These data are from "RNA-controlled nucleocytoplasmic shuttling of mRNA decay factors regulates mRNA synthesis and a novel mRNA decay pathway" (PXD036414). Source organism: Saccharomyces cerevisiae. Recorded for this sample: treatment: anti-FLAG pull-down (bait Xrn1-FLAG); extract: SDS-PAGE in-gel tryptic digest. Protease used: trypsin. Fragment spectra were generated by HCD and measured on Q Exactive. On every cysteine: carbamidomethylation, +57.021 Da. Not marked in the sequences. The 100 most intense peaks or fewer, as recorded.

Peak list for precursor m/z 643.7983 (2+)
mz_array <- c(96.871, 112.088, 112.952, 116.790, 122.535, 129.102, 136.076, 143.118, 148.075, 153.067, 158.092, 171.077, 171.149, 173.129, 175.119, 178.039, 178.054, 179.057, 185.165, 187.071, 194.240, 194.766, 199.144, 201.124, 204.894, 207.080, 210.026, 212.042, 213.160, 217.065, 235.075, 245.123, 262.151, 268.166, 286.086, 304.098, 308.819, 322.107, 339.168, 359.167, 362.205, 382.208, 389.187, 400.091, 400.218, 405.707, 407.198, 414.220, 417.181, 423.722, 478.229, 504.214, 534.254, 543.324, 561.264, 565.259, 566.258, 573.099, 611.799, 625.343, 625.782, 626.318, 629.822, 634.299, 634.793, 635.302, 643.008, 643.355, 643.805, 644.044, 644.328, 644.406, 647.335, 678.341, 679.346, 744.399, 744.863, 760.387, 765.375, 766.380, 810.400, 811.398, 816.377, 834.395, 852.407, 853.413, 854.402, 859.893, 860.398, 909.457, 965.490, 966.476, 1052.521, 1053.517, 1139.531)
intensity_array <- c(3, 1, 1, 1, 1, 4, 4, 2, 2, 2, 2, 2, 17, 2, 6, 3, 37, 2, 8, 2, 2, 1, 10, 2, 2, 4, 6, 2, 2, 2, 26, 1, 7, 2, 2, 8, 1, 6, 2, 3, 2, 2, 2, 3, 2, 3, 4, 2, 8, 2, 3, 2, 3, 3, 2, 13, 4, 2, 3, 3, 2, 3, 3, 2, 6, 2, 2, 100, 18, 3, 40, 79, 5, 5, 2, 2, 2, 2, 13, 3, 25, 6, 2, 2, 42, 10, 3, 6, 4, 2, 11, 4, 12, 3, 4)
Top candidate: M(+15.99)SSISSISSESR - high, 99%
Molecular formula: C49H87N15O23S | Monoisotopic mass: 1285.5820 Da | Protein's organism: Saccharomyces cerevisiae | Neutral mass: 1285.582 Da | Residues whose order the peaks leave open: M1-S2, S9-E10
Assignments: 852.41 = y8+; 235.08 = b2+; 765.38 = y7+; 565.26 = y5+; 1052.52 = y10+; 965.49 = y9+; 853.41 = y8+ 13C; 304.10 = b3-H2O+; 417.18 = b4-H2O+; 262.15 = y2+; 175.12 = y1+; 634.79 = precursor-H2O++; 322.11 = b3+; 678.34 = y6+; 207.08 = a2+; 566.26 = y5+ 13C; 1053.52 = y10+ 13C; 611.80 = precursor-CH4SO++; 478.23 = y4+; 766.38 = y7+ 13C; 171.08 = b2-CH4SO+; 201.12 = int SI; 679.35 = y6+ 13C; 217.07 = b2-H2O+; 158.09 = y1-NH3+; 504.21 = b5-H2O+; 173.13 = int SI-CO; 834.40 = y8-H2O+; 112.09 = imm(R-NH3); 245.12 = y2-NH3+